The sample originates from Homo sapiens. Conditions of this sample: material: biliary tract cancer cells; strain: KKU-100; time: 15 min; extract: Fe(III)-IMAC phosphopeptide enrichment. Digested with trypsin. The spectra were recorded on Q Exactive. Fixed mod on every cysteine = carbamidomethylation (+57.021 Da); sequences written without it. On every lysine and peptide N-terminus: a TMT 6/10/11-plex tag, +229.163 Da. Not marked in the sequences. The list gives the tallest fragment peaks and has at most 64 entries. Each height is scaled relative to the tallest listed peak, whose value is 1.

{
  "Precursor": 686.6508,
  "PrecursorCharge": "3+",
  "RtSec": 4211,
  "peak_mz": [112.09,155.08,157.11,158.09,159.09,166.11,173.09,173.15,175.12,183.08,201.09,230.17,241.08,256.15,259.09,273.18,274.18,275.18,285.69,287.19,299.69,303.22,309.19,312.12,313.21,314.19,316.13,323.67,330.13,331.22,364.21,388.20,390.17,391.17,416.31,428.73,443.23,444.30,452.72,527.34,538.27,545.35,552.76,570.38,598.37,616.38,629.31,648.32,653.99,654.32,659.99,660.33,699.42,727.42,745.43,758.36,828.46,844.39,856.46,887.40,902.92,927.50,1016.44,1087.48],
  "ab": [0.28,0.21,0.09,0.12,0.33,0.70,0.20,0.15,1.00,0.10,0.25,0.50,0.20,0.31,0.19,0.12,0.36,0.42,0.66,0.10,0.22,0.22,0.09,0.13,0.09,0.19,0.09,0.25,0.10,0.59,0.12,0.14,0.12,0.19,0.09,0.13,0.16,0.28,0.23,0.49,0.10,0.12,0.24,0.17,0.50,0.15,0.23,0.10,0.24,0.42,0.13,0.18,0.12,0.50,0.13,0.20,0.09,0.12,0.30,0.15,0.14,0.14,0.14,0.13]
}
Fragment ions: 175.12 (y1) | 166.11 (y2++) | 323.67 (y4++) | 388.20 (y5++) | 452.72 (y6++) | 552.76 (y8++) | 331.22 (b1) | 444.30 (b2) | 157.11 (y1-H2O) | 158.09 (y1-NH3) | 313.21 (y2-H2O) | 314.19 (y2-NH3) | 443.23 (y3-NH3) | 629.31 (y4-NH3) | 758.36 (y5-NH3) | 887.40 (y6-NH3) | 1016.44 (y7-NH3) | 1087.48 (y8-NH3) | 527.34 (b3-H3PO4) | 598.37 (b4-H3PO4) | 727.42 (b5-H3PO4) | 856.46 (b6-H3PO4) | 927.50 (b7-H3PO4) | 303.22 (a1) | 416.31 (a2) | 653.99 (p-H3PO4+++) | 173.09 (int. AE-CO) | 183.08 (int. AE-H2O) | 201.09 (int. AE) | 241.08 (int. EE-H2O) | 259.09 (int. EE) | 312.12 (int. AEE-H2O) | 316.13 (int. EW) | 330.13 (int. AEE) | 112.09 (imm. R-NH3) | 159.09 (imm. W) | 230.17 (intact tag) | 654.32 (p-H3PO4+++ isotope)
Peptide candidates:
* TLT[Phospho]AEEAEEEWERR (confidence 0.80)
* T[Phospho]LTAEEAEEEWERR (confidence 0.15)
The peaks do not settle the modification site.
Neutral mass: 2056.931 Da